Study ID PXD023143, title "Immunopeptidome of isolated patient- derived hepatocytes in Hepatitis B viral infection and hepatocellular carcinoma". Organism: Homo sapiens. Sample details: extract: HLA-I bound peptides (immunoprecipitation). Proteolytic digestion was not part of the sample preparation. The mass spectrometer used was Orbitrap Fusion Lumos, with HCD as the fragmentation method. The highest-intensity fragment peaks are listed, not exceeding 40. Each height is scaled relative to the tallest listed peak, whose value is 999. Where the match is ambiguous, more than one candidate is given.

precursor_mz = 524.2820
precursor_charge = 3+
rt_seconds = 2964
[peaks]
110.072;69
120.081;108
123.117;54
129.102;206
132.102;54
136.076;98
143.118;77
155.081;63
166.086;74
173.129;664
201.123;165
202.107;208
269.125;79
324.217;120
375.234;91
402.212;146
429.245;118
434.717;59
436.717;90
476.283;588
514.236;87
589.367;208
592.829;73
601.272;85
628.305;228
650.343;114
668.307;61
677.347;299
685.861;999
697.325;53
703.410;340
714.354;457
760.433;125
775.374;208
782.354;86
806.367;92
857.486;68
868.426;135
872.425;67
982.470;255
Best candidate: SLADRGNPGNITSRL
Reliability: 0.99
Theoretical neutral mass: 1569.8223 Da | Explained intensity: 70% | Bonds covered: 10 of 14 | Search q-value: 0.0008 | Precursor neutral mass: 1569.824 Da | Order not shown by the fragments: S1-L2, R5-N7, S13-R14
Interpreted peaks:
y1+ 132.102
internal PG 155.081
a2+ 173.129
b2+ 201.123
internal GNP 269.125
y3+ 375.234
y8++ 429.245
b9++ 434.717
y4+ 476.283
y5+ 589.367
y11++ 592.829
y12++ 650.343
y13-NH3++ 677.347
y13++ 685.861
b7-NH3+ 697.325
y6+ 703.410
b7+ 714.354
y7+ 760.433
y8+ 857.486
b9+ 868.426
b10+ 982.470